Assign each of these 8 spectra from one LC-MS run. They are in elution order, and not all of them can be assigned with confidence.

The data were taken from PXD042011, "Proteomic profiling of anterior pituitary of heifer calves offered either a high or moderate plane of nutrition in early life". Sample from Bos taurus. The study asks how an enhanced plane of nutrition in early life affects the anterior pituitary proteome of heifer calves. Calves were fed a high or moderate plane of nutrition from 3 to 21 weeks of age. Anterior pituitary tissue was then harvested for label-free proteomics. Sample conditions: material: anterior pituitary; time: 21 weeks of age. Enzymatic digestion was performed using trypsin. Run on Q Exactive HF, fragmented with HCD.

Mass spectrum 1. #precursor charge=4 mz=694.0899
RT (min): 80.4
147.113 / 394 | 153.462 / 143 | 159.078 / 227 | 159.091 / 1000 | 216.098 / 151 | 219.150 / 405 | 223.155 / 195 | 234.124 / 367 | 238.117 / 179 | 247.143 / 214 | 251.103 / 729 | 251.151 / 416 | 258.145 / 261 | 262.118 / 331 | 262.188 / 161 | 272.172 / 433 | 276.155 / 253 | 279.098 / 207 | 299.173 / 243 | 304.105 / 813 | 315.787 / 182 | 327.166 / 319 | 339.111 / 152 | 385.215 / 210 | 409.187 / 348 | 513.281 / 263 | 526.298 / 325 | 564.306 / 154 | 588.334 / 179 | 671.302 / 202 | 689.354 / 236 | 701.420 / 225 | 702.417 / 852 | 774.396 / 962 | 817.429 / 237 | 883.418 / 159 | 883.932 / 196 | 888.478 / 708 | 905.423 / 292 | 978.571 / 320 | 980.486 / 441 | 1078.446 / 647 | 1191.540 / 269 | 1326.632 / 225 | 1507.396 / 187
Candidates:
1. HLYVFGGMTPTGALNTMYQYHIEK at M+2 (0.99)
Bonds covered: 12 of 23
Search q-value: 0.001
Protein's organism: Bos taurus
Precursor neutral mass: 2772.330 Da (M+2 peak)
Marked peaks:
147.113 / 394 (y1) | 153.462 / 143 (unassigned) | 159.078 / 227 (unassigned) | 159.091 / 1000 (unassigned) | 216.098 / 151 (unassigned) | 219.150 / 405 (unassigned) | 223.155 / 195 (a2) | 234.124 / 367 (unassigned) | 238.117 / 179 (unassigned) | 247.143 / 214 (unassigned) | 251.103 / 729 (unassigned) | 251.151 / 416 (b2) | 258.145 / 261 (y2-H2O) | 262.118 / 331 (int(FGG)) | 262.188 / 161 (unassigned) | 272.172 / 433 (unassigned) | 276.155 / 253 (y2) | 279.098 / 207 (unassigned) | 299.173 / 243 (int(ALN)) | 304.105 / 813 (unassigned) | 315.787 / 182 (unassigned) | 327.166 / 319 (int(PTGA)) | 339.111 / 152 (unassigned) | 385.215 / 210 (unassigned) | 409.187 / 348 (unassigned) | 513.281 / 263 (b4) | 526.298 / 325 (y4) | 564.306 / 154 (unassigned) | 588.334 / 179 (unassigned) | 671.302 / 202 (unassigned) | 689.354 / 236 (y5) | 701.420 / 225 (unassigned) | 702.417 / 852 (unassigned) | 774.396 / 962 (b7) | 817.429 / 237 (y6) | 883.418 / 159 (y15++) | 883.932 / 196 (unassigned) | 888.478 / 708 (unassigned) | 905.423 / 292 (b8) | 978.571 / 320 (unassigned) | 980.486 / 441 (y7) | 1078.446 / 647 (unassigned) | 1191.540 / 269 (unassigned) | 1326.632 / 225 (y10) | 1507.396 / 187 (unassigned)

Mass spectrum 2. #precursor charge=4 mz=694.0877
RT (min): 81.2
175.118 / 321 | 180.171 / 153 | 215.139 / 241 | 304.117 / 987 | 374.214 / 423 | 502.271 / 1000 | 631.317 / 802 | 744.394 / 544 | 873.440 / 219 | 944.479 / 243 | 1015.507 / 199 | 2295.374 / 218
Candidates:
1. NKNEDSAKDDIDLDALAAEIEGAGAAR at M+1 (0.90)
Bonds covered: 8 of 26
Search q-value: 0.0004
Protein's organism: Bos taurus
Precursor neutral mass: 2772.322 Da (M+1 peak)
Marked peaks:
175.118 / 321 (y1) | 180.171 / 153 (unassigned) | 215.139 / 241 (unassigned) | 304.117 / 987 (unassigned) | 374.214 / 423 (y4) | 502.271 / 1000 (y6) | 631.317 / 802 (y7) | 744.394 / 544 (y8) | 873.440 / 219 (y9) | 944.479 / 243 (y10) | 1015.507 / 199 (y11) | 2295.374 / 218 (unassigned)

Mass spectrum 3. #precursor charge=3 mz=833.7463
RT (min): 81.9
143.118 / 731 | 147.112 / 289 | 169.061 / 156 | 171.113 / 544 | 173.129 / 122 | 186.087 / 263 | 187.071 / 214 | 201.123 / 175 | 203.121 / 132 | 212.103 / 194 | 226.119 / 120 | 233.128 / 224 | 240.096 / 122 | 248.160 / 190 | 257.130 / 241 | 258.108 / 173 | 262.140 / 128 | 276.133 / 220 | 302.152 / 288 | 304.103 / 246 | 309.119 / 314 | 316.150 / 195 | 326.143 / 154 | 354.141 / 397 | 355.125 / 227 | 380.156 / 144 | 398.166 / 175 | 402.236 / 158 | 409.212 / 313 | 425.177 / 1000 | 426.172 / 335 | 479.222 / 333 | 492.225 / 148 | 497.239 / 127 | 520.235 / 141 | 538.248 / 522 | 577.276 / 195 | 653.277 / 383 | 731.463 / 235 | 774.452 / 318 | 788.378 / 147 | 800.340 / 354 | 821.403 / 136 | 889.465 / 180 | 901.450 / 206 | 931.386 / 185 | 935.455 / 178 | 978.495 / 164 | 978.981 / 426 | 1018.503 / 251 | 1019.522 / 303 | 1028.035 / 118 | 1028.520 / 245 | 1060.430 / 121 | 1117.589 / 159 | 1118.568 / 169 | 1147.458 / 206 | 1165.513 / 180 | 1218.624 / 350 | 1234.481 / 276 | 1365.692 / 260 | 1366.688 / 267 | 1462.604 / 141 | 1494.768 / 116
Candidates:
1. EGANAVSDIFQFTVEDGGGNKLTK at M+2 (0.90)
2. EGANAVSDIFQ[+0.9840]FTVEDGGGNKLTK at M+1 (0.05)
Deamidation and a 13C precursor both add about 1 Da.
Bonds covered: 12 of 23
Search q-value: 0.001
Protein's organism: Bos taurus
Precursor neutral mass: 2498.217 Da (M+2 peak)
Marked peaks (top candidate):
143.118 / 731 (unassigned) | 147.112 / 289 (y1) | 169.061 / 156 (b2-H2O) | 171.113 / 544 (unassigned) | 173.129 / 122 (unassigned) | 186.087 / 263 (unassigned) | 187.071 / 214 (b2) | 201.123 / 175 (unassigned) | 203.121 / 132 (unassigned) | 212.103 / 194 (unassigned) | 226.119 / 120 (unassigned) | 233.128 / 224 (unassigned) | 240.096 / 122 (b3-H2O) | 248.160 / 190 (y2) | 257.130 / 241 (unassigned) | 258.108 / 173 (b3) | 262.140 / 128 (unassigned) | 276.133 / 220 (unassigned) | 302.152 / 288 (unassigned) | 304.103 / 246 (unassigned) | 309.119 / 314 (unassigned) | 316.150 / 195 (int(SDI)) | 326.143 / 154 (unassigned) | 354.141 / 397 (b4-H2O) | 355.125 / 227 (b4-NH3) | 380.156 / 144 (unassigned) | 398.166 / 175 (unassigned) | 402.236 / 158 (unassigned) | 409.212 / 313 (unassigned) | 425.177 / 1000 (b5-H2O) | 426.172 / 335 (unassigned) | 479.222 / 333 (unassigned) | 492.225 / 148 (unassigned) | 497.239 / 127 (unassigned) | 520.235 / 141 (unassigned) | 538.248 / 522 (unassigned) | 577.276 / 195 (unassigned) | 653.277 / 383 (unassigned) | 731.463 / 235 (unassigned) | 774.452 / 318 (y8) | 788.378 / 147 (unassigned) | 800.340 / 354 (unassigned) | 821.403 / 136 (unassigned) | 889.465 / 180 (y9) | 901.450 / 206 (unassigned) | 931.386 / 185 (unassigned) | 935.455 / 178 (unassigned) | 978.495 / 164 (y18++) | 978.981 / 426 (unassigned) | 1018.503 / 251 (y10) | 1019.522 / 303 (y19-NH3++) | 1028.035 / 118 (y19++) | 1028.520 / 245 (unassigned) | 1060.430 / 121 (unassigned) | 1117.589 / 159 (y11) | 1118.568 / 169 (unassigned) | 1147.458 / 206 (unassigned) | 1165.513 / 180 (unassigned) | 1218.624 / 350 (y12) | 1234.481 / 276 (unassigned) | 1365.692 / 260 (y13) | 1366.688 / 267 (y13 isotope) | 1462.604 / 141 (unassigned) | 1494.768 / 116 (unassigned)

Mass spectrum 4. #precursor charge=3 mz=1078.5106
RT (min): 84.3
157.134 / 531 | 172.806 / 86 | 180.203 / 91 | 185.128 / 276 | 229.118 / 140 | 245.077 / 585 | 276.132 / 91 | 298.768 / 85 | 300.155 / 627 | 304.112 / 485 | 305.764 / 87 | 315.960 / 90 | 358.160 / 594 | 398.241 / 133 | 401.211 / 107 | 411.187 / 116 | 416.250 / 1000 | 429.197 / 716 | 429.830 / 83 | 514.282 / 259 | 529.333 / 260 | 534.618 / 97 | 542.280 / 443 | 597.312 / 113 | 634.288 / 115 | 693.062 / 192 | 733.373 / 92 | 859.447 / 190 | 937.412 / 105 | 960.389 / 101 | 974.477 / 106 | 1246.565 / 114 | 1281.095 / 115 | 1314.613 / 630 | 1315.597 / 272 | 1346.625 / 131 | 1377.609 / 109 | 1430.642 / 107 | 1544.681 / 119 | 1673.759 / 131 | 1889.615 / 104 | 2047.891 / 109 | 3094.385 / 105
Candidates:
1. ALDELMDGDIIVFQKDDPEN[+0.9840]DNSELPTAK (0.70)
2. ALDELMDGDIIVFQKDDPENDNSELPTAK at M+1 (0.05)
3. something unlisted (0.25)
Deamidation and a 13C precursor both add about 1 Da.
Precursor neutral mass: 3232.510 Da
Marked peaks (top candidate):
157.134 / 531 (a2) | 172.806 / 86 (unassigned) | 180.203 / 91 (unassigned) | 185.128 / 276 (b2) | 229.118 / 140 (int(LD)) | 245.077 / 585 (int(DE)) | 276.132 / 91 (int(FQ)) | 298.768 / 85 (unassigned) | 300.155 / 627 (b3) | 304.112 / 485 (unassigned) | 305.764 / 87 (unassigned) | 315.960 / 90 (unassigned) | 358.160 / 594 (int(LDE)) | 398.241 / 133 (y4-H2O) | 401.211 / 107 (unassigned) | 411.187 / 116 (b4-H2O) | 416.250 / 1000 (y4) | 429.197 / 716 (b4) | 429.830 / 83 (unassigned) | 514.282 / 259 (a5) | 529.333 / 260 (y5) | 534.618 / 97 (unassigned) | 542.280 / 443 (b5) | 597.312 / 113 (unassigned) | 634.288 / 115 (unassigned) | 693.062 / 192 (unassigned) | 733.373 / 92 (unassigned) | 859.447 / 190 (y8) | 937.412 / 105 (unassigned) | 960.389 / 101 (b9) | 974.477 / 106 (y9) | 1246.565 / 114 (unassigned) | 1281.095 / 115 (y23++) | 1314.613 / 630 (unassigned) | 1315.597 / 272 (y12) | 1346.625 / 131 (y24++) | 1377.609 / 109 (unassigned) | 1430.642 / 107 (y13) | 1544.681 / 119 (unassigned) | 1673.759 / 131 (y15) | 1889.615 / 104 (unassigned) | 2047.891 / 109 (unassigned) | 3094.385 / 105 (unassigned)

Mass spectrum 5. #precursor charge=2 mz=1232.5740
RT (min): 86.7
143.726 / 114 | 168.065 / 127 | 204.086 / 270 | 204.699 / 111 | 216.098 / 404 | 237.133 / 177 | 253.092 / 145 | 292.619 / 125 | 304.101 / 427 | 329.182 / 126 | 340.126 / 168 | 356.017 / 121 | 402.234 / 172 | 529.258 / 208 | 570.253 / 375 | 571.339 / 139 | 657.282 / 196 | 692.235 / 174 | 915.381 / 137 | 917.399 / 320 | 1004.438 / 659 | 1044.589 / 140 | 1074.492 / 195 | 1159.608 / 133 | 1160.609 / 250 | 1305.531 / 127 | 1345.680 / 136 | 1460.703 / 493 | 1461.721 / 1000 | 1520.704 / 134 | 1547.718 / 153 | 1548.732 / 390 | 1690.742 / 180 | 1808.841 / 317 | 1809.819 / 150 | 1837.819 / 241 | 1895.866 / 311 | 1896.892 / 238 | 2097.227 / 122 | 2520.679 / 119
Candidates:
1. SQLEAVFLRDWDSPYSHDLDA (0.99)
Mass error: -0.3 ppm
Bonds covered: 10 of 20
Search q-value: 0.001
Protein's organism: Bos taurus
Precursor neutral mass: 2463.133 Da
Peptide ends: one end was not made by the enzyme
Marked peaks:
143.726 / 114 (unassigned) | 168.065 / 127 (unassigned) | 204.086 / 270 (unassigned) | 204.699 / 111 (unassigned) | 216.098 / 404 (b2) | 237.133 / 177 (unassigned) | 253.092 / 145 (unassigned) | 292.619 / 125 (unassigned) | 304.101 / 427 (unassigned) | 329.182 / 126 (b3) | 340.126 / 168 (int(SHD)) | 356.017 / 121 (unassigned) | 402.234 / 172 (unassigned) | 529.258 / 208 (b5) | 570.253 / 375 (y5) | 571.339 / 139 (unassigned) | 657.282 / 196 (y6) | 692.235 / 174 (unassigned) | 915.381 / 137 (unassigned) | 917.399 / 320 (y8) | 1004.438 / 659 (y9) | 1044.589 / 140 (b9) | 1074.492 / 195 (unassigned) | 1159.608 / 133 (b10) | 1160.609 / 250 (unassigned) | 1305.531 / 127 (y11) | 1345.680 / 136 (b11) | 1460.703 / 493 (b12) | 1461.721 / 1000 (unassigned) | 1520.704 / 134 (unassigned) | 1547.718 / 153 (b13) | 1548.732 / 390 (unassigned) | 1690.742 / 180 (unassigned) | 1808.841 / 317 (unassigned) | 1809.819 / 150 (unassigned) | 1837.819 / 241 (unassigned) | 1895.866 / 311 (unassigned) | 1896.892 / 238 (unassigned) | 2097.227 / 122 (unassigned) | 2520.679 / 119 (unassigned)

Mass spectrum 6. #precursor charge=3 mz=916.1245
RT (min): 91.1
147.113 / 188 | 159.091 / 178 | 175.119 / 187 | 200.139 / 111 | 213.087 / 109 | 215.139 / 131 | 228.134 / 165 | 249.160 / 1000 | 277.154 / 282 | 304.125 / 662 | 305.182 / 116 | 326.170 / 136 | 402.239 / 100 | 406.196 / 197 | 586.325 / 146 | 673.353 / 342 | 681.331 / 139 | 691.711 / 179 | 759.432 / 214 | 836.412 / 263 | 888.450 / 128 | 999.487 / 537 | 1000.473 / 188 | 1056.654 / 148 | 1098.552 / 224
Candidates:
1. YLETYLNLHWTNVVYYSPNEVK at M+1 (0.90)
Bonds covered: 8 of 21
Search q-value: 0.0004
Protein's organism: Bos taurus
Precursor neutral mass: 2745.352 Da (M+1 peak)
Marked peaks:
147.113 / 188 (y1) | 159.091 / 178 (W immonium) | 175.119 / 187 (unassigned) | 200.139 / 111 (int(LN-CO)) | 213.087 / 109 (unassigned) | 215.139 / 131 (unassigned) | 228.134 / 165 (int(LN)) | 249.160 / 1000 (a2) | 277.154 / 282 (b2) | 304.125 / 662 (unassigned) | 305.182 / 116 (unassigned) | 326.170 / 136 (unassigned) | 402.239 / 100 (unassigned) | 406.196 / 197 (b3) | 586.325 / 146 (y5) | 673.353 / 342 (y6) | 681.331 / 139 (unassigned) | 691.711 / 179 (unassigned) | 759.432 / 214 (unassigned) | 836.412 / 263 (y7) | 888.450 / 128 (unassigned) | 999.487 / 537 (y8) | 1000.473 / 188 (unassigned) | 1056.654 / 148 (unassigned) | 1098.552 / 224 (y9)

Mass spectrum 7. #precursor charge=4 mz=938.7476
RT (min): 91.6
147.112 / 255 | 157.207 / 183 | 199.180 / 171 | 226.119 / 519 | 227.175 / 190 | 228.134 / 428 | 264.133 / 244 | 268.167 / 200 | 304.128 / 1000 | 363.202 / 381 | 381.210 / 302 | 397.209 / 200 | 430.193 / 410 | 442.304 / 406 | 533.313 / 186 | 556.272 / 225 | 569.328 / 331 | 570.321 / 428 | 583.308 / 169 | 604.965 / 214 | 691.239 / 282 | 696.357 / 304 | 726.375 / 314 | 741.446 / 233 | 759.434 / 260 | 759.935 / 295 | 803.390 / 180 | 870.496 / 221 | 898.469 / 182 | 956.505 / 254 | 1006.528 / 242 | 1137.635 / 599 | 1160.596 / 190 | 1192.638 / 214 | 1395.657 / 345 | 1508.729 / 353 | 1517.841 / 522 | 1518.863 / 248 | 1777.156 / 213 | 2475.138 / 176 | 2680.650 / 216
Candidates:
1. DEKPLPLDTAEEGLPSTAAQVAPPSVPGLEAEVPVVK at M+1 (0.90)
Bonds covered: 10 of 36
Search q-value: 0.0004
Protein's organism: Bos taurus
Precursor neutral mass: 3750.961 Da (M+1 peak)
Marked peaks:
147.112 / 255 (y1) | 157.207 / 183 (unassigned) | 199.180 / 171 (unassigned) | 226.119 / 519 (unassigned) | 227.175 / 190 (unassigned) | 228.134 / 428 (unassigned) | 264.133 / 244 (unassigned) | 268.167 / 200 (int(GLP)) | 304.128 / 1000 (unassigned) | 363.202 / 381 (unassigned) | 381.210 / 302 (int(PPSV)) | 397.209 / 200 (int(EGLP)) | 430.193 / 410 (unassigned) | 442.304 / 406 (y4) | 533.313 / 186 (unassigned) | 556.272 / 225 (int(PSTAAQ)) | 569.328 / 331 (y11++) | 570.321 / 428 (unassigned) | 583.308 / 169 (b5) | 604.965 / 214 (unassigned) | 691.239 / 282 (unassigned) | 696.357 / 304 (unassigned) | 726.375 / 314 (unassigned) | 741.446 / 233 (y7) | 759.434 / 260 (y15++) | 759.935 / 295 (y15++ isotope) | 803.390 / 180 (b15++) | 870.496 / 221 (y8) | 898.469 / 182 (unassigned) | 956.505 / 254 (unassigned) | 1006.528 / 242 (unassigned) | 1137.635 / 599 (y11) | 1160.596 / 190 (unassigned) | 1192.638 / 214 (unassigned) | 1395.657 / 345 (b13) | 1508.729 / 353 (b14) | 1517.841 / 522 (y15) | 1518.863 / 248 (unassigned) | 1777.156 / 213 (unassigned) | 2475.138 / 176 (unassigned) | 2680.650 / 216 (unassigned)

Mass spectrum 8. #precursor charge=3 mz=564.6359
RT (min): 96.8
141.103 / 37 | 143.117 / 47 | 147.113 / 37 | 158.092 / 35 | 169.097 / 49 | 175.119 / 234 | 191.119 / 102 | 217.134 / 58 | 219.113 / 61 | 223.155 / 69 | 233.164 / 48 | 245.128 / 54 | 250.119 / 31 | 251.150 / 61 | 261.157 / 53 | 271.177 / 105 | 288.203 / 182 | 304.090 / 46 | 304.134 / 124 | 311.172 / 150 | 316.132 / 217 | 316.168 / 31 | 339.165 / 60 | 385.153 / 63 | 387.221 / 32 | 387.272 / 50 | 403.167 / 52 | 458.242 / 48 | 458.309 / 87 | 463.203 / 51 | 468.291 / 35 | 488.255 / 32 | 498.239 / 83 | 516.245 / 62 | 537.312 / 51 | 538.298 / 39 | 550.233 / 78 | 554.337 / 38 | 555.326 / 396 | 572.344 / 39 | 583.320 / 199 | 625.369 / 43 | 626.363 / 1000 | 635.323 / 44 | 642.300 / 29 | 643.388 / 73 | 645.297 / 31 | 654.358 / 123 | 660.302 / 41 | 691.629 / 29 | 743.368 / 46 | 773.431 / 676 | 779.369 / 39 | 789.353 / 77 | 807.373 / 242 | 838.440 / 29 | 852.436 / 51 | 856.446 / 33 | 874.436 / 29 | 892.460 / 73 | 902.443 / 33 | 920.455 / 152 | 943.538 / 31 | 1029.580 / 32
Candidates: none found
Precursor neutral mass: 1690.886 Da